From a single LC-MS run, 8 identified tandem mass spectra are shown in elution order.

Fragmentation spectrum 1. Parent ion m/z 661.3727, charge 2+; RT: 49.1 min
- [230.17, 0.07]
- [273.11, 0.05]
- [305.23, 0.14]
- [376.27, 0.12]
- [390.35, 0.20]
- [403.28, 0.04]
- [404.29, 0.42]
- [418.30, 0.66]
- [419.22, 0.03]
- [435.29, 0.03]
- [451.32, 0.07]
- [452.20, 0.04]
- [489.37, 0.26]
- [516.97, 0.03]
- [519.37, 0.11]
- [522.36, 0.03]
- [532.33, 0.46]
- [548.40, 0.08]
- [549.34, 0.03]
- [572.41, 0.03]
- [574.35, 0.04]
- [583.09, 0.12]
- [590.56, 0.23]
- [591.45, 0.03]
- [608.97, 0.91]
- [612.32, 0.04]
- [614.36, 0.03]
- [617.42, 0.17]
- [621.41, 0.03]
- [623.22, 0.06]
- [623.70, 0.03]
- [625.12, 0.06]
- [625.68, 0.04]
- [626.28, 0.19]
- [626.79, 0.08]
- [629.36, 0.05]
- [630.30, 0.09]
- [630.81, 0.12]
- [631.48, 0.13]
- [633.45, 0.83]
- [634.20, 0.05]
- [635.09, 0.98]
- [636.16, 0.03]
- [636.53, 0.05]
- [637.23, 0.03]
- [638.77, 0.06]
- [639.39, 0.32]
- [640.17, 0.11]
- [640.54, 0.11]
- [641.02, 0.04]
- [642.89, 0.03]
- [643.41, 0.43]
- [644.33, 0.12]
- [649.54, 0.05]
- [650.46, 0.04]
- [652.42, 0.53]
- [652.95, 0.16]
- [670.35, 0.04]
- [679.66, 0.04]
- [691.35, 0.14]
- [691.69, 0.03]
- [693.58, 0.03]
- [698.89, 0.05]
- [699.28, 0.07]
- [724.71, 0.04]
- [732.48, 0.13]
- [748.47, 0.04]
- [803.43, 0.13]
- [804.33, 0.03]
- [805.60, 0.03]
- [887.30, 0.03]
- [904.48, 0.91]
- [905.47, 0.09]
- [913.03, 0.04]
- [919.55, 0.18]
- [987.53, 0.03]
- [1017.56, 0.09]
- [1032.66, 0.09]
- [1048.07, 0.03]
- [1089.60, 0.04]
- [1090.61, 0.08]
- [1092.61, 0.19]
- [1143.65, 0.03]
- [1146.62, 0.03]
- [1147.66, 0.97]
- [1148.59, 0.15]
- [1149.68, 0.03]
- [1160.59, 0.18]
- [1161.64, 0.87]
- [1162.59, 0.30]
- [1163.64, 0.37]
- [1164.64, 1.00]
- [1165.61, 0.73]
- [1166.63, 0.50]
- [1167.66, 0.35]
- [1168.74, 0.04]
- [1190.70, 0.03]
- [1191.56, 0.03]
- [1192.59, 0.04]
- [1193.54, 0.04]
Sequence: (+304.21)-ITATGGNIDR (almost certain)
Calculated monoisotopic mass: 1320.7322 Da
Bonds covered: 9 of 9
Source protein: Phosphoserine phosphatase (KY5_1712, A0A291Q4M7)
Location: 124-133
Residues whose order the peaks leave open: none
What each peak is:
- b_9, 1147.66
- y_9, 904.48
- b_1, 418.30
- precursor-H2O 2+, 652.42
- b_3, 590.56
- a_1, 390.35
- b_7, 919.55
- b_9 M+1, 1148.59
- b_4, 691.35
- y_8, 803.43
- y_6, 631.48
- y_7, 732.48
- b_2, 519.37
- b_8, 1032.66
- y_9 M+1, 905.47
- y_2-NH3, 273.11
- y_3, 403.28
- y_5, 574.35
- b_5, 748.47
- b_6, 805.60
- b_3 M+1, 591.45
- y_8 M+1, 804.33
- b_3-H2O, 572.41
- b_1 M+1, 419.22
- y_6-NH3, 614.36

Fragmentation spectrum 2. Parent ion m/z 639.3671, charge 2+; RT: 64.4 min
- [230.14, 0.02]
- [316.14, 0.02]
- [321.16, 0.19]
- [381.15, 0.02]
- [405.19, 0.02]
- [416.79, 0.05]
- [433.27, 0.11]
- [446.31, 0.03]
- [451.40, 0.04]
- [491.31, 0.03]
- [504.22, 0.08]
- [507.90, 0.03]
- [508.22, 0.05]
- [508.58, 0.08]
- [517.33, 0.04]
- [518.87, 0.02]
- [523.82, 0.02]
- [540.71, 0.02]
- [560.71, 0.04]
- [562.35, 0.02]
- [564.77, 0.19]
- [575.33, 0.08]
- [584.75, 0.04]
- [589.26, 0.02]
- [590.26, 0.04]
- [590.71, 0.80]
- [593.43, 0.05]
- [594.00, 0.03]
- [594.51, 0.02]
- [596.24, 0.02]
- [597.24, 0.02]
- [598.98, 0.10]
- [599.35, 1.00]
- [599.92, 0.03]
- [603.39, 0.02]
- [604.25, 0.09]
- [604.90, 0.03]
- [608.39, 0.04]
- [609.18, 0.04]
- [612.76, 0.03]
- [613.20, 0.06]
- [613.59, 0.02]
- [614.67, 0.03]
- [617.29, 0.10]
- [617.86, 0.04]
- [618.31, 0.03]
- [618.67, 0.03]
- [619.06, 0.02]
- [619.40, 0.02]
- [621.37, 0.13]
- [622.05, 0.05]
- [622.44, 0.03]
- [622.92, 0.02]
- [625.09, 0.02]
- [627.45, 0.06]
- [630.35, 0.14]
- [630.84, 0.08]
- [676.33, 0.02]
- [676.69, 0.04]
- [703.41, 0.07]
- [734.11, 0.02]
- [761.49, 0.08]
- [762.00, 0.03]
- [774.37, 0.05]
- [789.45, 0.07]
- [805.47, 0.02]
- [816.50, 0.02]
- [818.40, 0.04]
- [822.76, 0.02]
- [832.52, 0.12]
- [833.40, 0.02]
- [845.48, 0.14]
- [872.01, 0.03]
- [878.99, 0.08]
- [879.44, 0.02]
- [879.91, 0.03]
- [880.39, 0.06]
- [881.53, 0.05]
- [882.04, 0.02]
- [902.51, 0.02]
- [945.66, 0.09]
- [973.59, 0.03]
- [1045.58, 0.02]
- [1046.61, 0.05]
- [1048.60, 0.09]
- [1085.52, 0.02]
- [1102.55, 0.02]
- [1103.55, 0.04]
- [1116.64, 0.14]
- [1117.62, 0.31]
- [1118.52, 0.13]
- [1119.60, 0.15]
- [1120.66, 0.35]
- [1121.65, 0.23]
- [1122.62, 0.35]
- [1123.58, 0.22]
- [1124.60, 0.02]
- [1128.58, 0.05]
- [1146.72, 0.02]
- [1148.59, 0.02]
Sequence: (+304.21)-QAAWALTGR (highly likely)
Calculated monoisotopic mass: 1276.7213 Da
Bonds covered: 7 of 8
Source protein: Xylulose kinase (KY5_2521, A0A291Q752)
Location: 426-434
Residues whose order the peaks leave open: G8-R9
What each peak is:
- precursor-H2O 2+, 630.35
- y_8, 845.48
- b_5, 832.52
- b_1, 433.27
- b_6, 945.66
- b_4, 761.49
- b_3, 575.33
- y_6, 703.41
- b_7, 1046.61
- y_7, 774.37
- y_5, 517.33
- y_4, 446.31
- b_5 M+1, 833.40
- y_3-NH3, 316.14

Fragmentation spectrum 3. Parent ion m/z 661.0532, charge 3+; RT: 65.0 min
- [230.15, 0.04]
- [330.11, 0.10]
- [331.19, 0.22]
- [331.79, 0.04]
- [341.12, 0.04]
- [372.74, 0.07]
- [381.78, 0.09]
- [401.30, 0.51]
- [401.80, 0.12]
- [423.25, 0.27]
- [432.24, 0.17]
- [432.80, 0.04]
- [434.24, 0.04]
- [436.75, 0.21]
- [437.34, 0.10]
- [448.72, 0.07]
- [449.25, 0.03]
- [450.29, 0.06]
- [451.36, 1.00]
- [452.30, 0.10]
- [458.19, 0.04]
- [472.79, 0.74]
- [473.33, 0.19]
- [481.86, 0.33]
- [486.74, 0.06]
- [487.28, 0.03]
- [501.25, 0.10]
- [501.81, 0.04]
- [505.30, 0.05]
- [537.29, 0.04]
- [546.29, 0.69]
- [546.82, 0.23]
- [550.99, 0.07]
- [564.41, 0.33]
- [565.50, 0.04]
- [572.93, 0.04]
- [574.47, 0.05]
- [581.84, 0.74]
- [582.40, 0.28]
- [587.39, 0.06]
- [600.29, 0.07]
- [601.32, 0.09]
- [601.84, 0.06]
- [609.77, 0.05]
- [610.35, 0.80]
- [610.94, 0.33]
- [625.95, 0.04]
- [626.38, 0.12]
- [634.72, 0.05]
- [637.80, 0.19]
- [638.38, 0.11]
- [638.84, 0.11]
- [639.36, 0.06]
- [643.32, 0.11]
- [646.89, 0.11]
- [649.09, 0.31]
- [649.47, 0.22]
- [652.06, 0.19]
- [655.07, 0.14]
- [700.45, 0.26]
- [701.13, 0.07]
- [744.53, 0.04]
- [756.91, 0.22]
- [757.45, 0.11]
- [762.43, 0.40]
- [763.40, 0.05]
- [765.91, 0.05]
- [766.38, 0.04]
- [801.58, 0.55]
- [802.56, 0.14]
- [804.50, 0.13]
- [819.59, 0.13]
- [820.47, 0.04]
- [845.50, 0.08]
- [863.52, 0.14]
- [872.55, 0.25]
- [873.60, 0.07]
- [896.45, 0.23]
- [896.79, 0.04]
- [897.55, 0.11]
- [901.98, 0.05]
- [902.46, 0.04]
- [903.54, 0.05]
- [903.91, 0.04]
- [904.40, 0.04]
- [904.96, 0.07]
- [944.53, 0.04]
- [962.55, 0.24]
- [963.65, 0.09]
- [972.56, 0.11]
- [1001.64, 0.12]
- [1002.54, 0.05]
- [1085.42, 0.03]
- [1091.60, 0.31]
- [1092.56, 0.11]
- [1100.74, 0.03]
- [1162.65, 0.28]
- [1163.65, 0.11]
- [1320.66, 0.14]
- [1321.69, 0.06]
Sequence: (+304.21)-EAGTVTVEAGTPLK(+304.21) (almost certain)
Calculated monoisotopic mass: 1980.1389 Da
Bonds covered: 9 of 13
Source protein: FAD-dependent oxidoreductase (KY5_5986c, A0A291QHP9)
Location: 89-102
Residues whose order the peaks leave open: G3-T6, G10-T11
What each peak is:
- y_1, 451.36
- y_9 2+ or b_10 2+, 610.35
- b_9 2+, 581.84
- b_7-H2O 2+, 472.79
- b_8 2+, 546.29
- b_5 or y_4, 762.43
- y_2, 564.41
- b_7 2+, 481.86
- b_8, 1091.60
- b_9, 1162.65
- b_12-H2O 2+, 700.45
- y_6-H2O, 872.55
- b_7, 962.55
- b_13-H2O 2+, 756.91
- b_11-H2O 2+, 652.06
- b_6, 863.52
- precursor-H2O 3+, 655.07
- b_11, 1320.66
- y_5, 819.59
- y_7-H2O, 1001.64
- b_9 M+1, 1163.65
- b_8 M+1, 1092.56
- y_1 M+1, 452.30
- b_7 M+1, 963.65
- y_4 2+ or b_5 2+, 381.78
- b_10-H2O 2+ or y_9-H2O 2+, 601.32
- b_6-H2O, 845.50
- b_11 M+1, 1321.69
- b_2, 505.30
- y_2 M+1, 565.50
- b_8-H2O 2+, 537.29
- b_1, 434.24
- b_7-H2O, 944.53
- y_5 M+1, 820.47
- b_2-H2O, 487.28

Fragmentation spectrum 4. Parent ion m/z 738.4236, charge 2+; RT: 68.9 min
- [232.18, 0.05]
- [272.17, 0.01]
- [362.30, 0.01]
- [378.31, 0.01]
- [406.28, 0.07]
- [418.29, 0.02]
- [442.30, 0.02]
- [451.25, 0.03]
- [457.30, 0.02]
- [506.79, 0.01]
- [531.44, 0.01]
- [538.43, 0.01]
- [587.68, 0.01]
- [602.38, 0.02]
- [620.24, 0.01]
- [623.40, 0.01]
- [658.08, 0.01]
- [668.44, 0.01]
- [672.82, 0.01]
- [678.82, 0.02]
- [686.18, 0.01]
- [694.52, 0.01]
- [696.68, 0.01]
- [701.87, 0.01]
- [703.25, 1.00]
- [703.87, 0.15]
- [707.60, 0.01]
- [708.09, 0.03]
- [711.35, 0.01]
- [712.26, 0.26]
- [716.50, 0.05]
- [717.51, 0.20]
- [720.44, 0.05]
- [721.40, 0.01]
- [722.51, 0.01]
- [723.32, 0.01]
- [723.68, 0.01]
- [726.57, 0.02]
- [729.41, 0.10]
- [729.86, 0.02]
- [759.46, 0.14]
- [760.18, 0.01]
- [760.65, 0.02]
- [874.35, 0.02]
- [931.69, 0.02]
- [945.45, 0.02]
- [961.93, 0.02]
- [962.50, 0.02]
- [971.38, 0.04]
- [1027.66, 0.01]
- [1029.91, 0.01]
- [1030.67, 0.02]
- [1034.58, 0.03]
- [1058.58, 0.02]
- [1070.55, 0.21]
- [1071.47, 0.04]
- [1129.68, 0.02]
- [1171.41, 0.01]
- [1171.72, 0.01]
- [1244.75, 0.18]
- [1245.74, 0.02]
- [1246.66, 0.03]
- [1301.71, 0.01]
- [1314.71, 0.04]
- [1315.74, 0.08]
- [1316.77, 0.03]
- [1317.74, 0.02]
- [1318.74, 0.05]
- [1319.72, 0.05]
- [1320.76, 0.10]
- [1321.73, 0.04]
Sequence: (+304.21)-TPVDLTVVDGR (highly likely)
Calculated monoisotopic mass: 1474.8316 Da
Bonds covered: 5 of 10
Source protein: Cytosine deaminase (KY5_6834c, A0A291QJV0)
Location: 56-66
Residues whose order the peaks leave open: P2-D4, L5-V7, G10-R11
What each peak is:
- y_10, 1070.55
- b_4, 717.51
- b_9, 1244.75
- y_7, 759.46
- precursor-H2O 2+, 729.41
- b_1, 406.28
- y_2, 232.18
- y_10 M+1, 1071.47
- b_9 M+1, 1245.74
- b_8, 1129.68
- b_7, 1030.67

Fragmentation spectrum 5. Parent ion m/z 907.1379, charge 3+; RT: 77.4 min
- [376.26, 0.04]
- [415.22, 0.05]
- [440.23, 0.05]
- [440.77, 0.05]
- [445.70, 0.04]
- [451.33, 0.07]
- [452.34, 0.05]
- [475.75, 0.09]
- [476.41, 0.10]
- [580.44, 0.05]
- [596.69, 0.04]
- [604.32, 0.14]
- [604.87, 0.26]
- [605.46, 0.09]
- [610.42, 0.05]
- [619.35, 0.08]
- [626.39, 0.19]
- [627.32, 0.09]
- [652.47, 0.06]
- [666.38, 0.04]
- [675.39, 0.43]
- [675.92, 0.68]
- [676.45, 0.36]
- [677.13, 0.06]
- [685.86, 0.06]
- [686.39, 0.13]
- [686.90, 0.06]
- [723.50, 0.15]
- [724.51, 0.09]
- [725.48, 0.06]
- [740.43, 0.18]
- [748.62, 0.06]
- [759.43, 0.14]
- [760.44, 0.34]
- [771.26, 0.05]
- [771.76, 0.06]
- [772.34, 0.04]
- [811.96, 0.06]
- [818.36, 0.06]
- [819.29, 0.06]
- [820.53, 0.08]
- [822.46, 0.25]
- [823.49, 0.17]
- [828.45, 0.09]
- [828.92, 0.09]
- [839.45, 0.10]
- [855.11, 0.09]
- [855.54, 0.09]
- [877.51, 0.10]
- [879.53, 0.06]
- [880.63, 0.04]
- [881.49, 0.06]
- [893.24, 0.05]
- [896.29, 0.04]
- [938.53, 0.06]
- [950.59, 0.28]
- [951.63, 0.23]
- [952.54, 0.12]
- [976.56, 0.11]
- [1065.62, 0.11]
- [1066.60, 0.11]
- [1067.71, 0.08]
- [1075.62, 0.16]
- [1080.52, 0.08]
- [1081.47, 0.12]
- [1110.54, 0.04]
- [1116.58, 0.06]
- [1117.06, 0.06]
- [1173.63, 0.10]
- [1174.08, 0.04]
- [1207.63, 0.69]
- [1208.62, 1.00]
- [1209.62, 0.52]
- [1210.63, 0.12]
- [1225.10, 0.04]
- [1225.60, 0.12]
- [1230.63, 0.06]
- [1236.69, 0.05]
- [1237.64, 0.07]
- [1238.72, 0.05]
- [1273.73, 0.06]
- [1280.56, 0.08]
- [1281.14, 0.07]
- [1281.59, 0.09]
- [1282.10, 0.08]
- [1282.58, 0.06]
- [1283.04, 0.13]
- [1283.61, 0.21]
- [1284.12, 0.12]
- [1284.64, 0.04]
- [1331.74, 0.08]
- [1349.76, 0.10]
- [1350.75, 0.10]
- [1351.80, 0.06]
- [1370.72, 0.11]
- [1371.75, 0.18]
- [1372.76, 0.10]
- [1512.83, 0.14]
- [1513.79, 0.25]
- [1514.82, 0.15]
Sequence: (+304.21)-FVTAVGADGNLYPC(+57.02)PQVHLNSR (almost certain)
Calculated monoisotopic mass: 2718.3873 Da
Bonds covered: 11 of 21
Source protein: Radical SAM domain protein (KY5_6968c, A0A291QKE9)
Location: 304-325
Residues whose order the peaks leave open: F1-T3, A7-D8, G9-N10, C14-V17, H18-L19, N20-R22
What each peak is:
- y_10, 1207.63
- b_11 2+, 675.39
- y_8 or b_7, 950.59
- b_5, 822.46
- y_5, 626.39
- b_5 M+1, 823.49
- b_4, 723.50
- b_12, 1512.83
- y_10 2+, 604.32
- y_11, 1370.72
- b_8, 1065.62
- b_11, 1349.76
- b_11 M+1, 1350.75
- y_5 M+1, 627.32
- y_8 2+ or b_7 2+, 475.75
- b_11-H2O, 1331.74
- b_3, 652.47
- y_11 2+, 685.86
- b_6, 879.53
- b_10, 1236.69
- y_9, 1110.54
- b_6 M+1, 880.63
- y_3, 376.26

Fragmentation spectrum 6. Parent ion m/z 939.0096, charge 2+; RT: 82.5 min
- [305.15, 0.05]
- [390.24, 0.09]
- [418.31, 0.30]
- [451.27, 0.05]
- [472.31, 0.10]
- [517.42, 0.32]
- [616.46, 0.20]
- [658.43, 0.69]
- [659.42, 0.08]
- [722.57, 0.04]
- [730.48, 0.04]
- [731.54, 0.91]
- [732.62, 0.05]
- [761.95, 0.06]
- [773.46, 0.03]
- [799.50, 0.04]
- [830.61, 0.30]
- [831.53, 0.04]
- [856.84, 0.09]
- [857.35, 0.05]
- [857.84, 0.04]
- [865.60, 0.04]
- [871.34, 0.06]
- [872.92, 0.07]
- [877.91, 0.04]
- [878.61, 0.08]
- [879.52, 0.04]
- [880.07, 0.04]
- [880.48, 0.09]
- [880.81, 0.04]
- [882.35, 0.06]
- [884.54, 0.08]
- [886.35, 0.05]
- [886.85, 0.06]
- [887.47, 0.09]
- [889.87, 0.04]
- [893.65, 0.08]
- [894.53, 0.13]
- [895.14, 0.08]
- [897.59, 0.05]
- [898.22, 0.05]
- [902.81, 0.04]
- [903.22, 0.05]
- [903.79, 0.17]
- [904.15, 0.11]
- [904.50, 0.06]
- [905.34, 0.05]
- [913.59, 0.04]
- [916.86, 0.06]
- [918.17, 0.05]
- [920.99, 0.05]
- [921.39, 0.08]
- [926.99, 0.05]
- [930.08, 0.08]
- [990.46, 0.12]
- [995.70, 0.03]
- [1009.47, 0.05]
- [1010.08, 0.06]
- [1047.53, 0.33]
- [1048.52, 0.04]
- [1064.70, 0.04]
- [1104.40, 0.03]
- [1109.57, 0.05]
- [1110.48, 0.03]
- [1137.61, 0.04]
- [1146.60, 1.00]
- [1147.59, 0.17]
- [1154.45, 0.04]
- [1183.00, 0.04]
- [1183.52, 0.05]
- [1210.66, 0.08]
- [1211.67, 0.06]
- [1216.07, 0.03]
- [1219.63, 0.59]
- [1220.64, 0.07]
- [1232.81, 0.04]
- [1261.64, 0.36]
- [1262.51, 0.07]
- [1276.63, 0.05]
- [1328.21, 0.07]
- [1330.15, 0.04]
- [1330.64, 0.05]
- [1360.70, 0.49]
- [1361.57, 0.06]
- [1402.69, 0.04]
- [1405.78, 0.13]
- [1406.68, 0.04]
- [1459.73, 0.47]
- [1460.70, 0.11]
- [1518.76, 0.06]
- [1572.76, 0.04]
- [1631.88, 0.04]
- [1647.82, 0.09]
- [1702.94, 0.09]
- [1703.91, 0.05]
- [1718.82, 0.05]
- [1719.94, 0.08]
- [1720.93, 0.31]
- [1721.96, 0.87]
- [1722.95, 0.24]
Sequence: (+304.21)-LVVDVGGC(+57.02)DGELLAR (almost certain)
Calculated monoisotopic mass: 1876.0049 Da
Bonds covered: 13 of 14
Source protein: O-methyltransferase (KY5_8024, A0A291QN97)
Location: 408-422
Residues whose order the peaks leave open: G7-C8
What each peak is:
- y_11, 1146.60
- b_4, 731.54
- y_6, 658.43
- b_9, 1219.63
- y_13, 1360.70
- y_14, 1459.73
- y_12, 1261.64
- y_10, 1047.53
- b_2, 517.42
- b_1, 418.31
- b_5, 830.61
- b_3, 616.46
- y_11 M+1, 1147.59
- b_11, 1405.78
- y_9, 990.46
- y_14 M+1, 1460.70
- y_4, 472.31
- b_6, 887.47
- b_14, 1702.94
- a_1, 390.24
- y_6 M+1, 659.42
- precursor-H2O 2+, 930.08
- y_12 M+1, 1262.51
- b_9 M+1, 1220.64
- y_13 M+1, 1361.57
- b_12, 1518.76
- b_10, 1276.63
- b_14 M+1, 1703.91
- b_4 M+1, 732.62
- y_10 M+1, 1048.52
- y_14 2+, 730.48
- b_5 M+1, 831.53
- b_11 M+1, 1406.68
- b_13, 1631.88
- y_7, 773.46

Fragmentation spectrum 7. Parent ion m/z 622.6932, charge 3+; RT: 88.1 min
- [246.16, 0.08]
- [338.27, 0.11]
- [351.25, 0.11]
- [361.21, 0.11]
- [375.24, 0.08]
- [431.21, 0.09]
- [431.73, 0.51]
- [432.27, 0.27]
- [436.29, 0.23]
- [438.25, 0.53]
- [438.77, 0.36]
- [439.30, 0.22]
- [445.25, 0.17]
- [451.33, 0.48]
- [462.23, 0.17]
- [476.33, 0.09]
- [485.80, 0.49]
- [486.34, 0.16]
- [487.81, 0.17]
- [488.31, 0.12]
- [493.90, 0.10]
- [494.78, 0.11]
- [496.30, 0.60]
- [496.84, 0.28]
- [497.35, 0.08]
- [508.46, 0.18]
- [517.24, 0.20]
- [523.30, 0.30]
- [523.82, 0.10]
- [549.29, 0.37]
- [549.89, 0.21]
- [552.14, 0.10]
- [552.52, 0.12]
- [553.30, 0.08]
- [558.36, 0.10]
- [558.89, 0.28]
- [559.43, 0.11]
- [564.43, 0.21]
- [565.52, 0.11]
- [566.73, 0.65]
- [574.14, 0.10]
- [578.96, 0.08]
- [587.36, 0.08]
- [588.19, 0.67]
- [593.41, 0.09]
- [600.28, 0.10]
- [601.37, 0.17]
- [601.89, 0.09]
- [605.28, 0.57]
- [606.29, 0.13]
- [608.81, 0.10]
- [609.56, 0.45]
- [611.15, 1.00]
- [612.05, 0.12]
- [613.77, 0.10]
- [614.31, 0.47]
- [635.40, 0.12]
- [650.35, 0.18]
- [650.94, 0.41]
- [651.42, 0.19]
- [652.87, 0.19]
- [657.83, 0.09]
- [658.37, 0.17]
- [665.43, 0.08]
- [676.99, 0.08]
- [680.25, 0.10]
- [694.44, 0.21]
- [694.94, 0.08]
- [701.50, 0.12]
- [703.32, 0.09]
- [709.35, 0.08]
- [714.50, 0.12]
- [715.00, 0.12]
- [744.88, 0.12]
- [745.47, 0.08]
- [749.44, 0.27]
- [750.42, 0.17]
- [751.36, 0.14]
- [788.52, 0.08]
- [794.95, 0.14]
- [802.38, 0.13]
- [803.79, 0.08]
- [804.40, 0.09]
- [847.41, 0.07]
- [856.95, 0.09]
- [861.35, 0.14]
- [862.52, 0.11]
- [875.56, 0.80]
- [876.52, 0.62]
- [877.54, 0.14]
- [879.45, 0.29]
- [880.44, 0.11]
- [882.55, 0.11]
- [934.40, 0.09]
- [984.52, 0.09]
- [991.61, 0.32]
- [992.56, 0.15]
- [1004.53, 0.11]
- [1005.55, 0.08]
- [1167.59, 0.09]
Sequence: (+304.21)-ATSANLEPLLLTYR (highly likely)
Calculated monoisotopic mass: 1865.0583 Da
Bonds covered: 9 of 13
Source protein: HTH domain of SpoOJ/ParA/ParB/repB family protein (KY5_1692, A0A291Q4K7)
Location: 146-159
Residues whose order the peaks leave open: A1-S3, P8-L9, Y13-R14
What each peak is:
- y_7, 875.56
- b_7 2+, 496.30
- y_7 2+, 438.25
- b_7, 991.61
- b_5, 749.44
- y_3, 439.30
- b_3, 564.43
- b_9 2+, 601.37
- b_5 M+1, 750.42
- b_7 M+1, 992.56
- b_4, 635.40
- b_11 2+, 714.50
- y_8, 1004.53
- y_9 2+, 559.43
- y_2, 338.27
- b_10 2+, 657.83
- y_8 M+1, 1005.55
- y_5, 665.43
- b_5 2+, 375.24

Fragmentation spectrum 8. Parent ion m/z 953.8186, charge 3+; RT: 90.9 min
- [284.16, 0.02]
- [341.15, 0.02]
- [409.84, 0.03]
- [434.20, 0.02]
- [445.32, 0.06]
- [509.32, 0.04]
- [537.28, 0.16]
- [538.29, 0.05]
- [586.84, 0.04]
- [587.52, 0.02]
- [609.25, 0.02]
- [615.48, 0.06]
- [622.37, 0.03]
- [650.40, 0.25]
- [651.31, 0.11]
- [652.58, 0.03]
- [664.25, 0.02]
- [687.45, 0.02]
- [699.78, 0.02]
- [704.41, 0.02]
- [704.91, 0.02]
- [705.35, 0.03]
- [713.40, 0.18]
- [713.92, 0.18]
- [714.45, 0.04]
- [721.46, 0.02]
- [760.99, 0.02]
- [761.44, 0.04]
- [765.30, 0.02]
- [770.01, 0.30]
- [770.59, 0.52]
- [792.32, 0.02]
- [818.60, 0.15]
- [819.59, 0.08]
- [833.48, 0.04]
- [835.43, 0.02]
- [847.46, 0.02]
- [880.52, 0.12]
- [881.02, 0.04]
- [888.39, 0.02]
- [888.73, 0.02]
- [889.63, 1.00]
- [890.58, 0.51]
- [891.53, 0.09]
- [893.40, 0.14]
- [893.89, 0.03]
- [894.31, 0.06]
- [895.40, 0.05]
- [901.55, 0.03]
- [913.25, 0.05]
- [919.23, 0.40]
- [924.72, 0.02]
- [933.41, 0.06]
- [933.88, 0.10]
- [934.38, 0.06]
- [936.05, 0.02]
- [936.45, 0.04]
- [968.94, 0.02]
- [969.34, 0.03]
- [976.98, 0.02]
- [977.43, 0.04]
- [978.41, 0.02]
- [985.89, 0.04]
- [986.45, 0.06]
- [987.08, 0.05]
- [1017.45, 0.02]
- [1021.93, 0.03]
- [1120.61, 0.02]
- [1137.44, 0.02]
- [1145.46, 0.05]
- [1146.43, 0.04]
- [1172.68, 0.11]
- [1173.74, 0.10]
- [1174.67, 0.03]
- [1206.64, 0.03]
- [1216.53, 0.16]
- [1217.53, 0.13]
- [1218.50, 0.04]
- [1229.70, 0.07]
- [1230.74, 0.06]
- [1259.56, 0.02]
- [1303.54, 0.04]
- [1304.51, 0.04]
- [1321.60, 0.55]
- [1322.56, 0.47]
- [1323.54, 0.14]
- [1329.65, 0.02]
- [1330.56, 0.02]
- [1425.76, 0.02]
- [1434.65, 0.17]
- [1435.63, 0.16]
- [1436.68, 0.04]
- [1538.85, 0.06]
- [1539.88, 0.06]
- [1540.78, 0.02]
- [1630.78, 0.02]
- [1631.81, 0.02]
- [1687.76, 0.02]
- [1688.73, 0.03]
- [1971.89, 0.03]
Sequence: (+304.21)-ILSSLAPGEGPVLPSGSVEDSEEQAS (almost certain)
Calculated monoisotopic mass: 2858.4358 Da
Bonds covered: 12 of 25
Source protein: Chromosome (Plasmid) partitioning protein ParB (KY5_4056c, A0A291QC70)
Location: 341-366
Residues whose order the peaks leave open: I1-S4, P7-E9, P11-V12, P14-S15, G16-S17, V18-E19, S21-E22, E23-S26
What each peak is:
- b_6, 889.63
- y_13, 1321.60
- y_13 M+1, 1322.56
- b_13 2+, 770.01
- y_6, 650.40
- b_12 2+, 713.40
- y_14, 1434.65
- y_14 M+1, 1435.63
- b_5, 818.60
- y_6 M+1, 651.31
- b_9, 1172.68
- b_17 2+, 933.88
- b_5 M+1, 819.59
- b_10, 1229.70
- b_13 M+1, 1539.88
- b_10 M+1, 1230.74
- b_13, 1538.85
- y_13-H2O, 1303.54
- y_13-H2O M+1, 1304.51
- y_17 M+1, 1688.73
- b_4, 705.35
- y_11, 1137.44
- y_16, 1630.78
- y_17, 1687.76
- b_13-H2O 2+, 760.99
- y_16 M+1, 1631.81
- y_7, 765.30
- y_4, 434.20

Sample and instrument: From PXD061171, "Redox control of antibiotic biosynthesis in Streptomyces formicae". The sample is from Streptomyces formicae. Sample conditions: material: whole-cell biomass; medium: SFM agar; time: 5 days growth. The proteins were cleaved with trypsin. Which instrument and fragmentation? Orbitrap Eclipse and CID. The fragment scans are low resolution (about ±0.5 m/z).